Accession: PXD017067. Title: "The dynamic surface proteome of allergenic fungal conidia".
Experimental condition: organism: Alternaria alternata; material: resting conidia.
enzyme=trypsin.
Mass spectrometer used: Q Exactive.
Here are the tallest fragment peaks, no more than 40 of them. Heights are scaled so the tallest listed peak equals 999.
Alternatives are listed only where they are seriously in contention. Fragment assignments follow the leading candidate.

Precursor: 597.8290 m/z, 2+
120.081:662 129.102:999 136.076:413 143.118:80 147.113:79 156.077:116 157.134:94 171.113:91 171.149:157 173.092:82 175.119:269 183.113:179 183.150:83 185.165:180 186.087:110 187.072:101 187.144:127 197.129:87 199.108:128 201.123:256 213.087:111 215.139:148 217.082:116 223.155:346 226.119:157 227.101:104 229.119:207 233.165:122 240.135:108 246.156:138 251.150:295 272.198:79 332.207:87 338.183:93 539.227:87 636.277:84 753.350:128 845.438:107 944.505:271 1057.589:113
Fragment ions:
175.119  y1 +R
246.156  y2 +A
845.438  y7
944.505  y8 +V
1057.589  y9 +L
251.150  b2 +HL
332.207  b3-H2O
223.155  a2
Peptide matches:
  HLVEEVLEAR, near certain
Precursor mass error: +2.5 ppm
Share of listed intensity explained: 23%
Bond coverage: 5 of 9
Neutral mass: 1193.643 Da
Cleavage: one end was not made by the enzyme